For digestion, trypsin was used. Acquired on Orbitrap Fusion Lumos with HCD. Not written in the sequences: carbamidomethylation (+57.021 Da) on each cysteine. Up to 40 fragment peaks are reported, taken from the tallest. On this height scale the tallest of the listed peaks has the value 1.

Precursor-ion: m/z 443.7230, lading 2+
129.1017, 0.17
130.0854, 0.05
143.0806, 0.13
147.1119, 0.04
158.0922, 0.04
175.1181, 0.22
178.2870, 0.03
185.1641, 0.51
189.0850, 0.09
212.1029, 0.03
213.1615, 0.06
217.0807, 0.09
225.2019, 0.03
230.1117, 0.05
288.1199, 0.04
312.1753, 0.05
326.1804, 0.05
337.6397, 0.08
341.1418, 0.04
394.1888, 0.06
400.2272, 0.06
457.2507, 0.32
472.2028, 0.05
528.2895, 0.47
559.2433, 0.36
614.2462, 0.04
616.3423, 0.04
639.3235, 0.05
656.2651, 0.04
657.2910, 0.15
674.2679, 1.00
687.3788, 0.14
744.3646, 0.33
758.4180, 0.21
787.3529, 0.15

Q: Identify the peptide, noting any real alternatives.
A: AASEAGGPAR
Assignment confidence: 99%

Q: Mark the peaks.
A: {"143.0806": "b2", "158.0922": "y1-NH3", "175.1181": "y1", "212.1029": "b3-H2O", "230.1117": "b3", "288.1199": "internal ASE", "326.1804": "y3-NH3", "341.1418": "b4-H2O", "400.2272": "y4", "457.2507": "y5", "528.2895": "y6", "639.3235": "y7-H2O", "744.3646": "y8"}

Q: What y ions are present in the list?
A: y1, y4, y5, y6 and y8.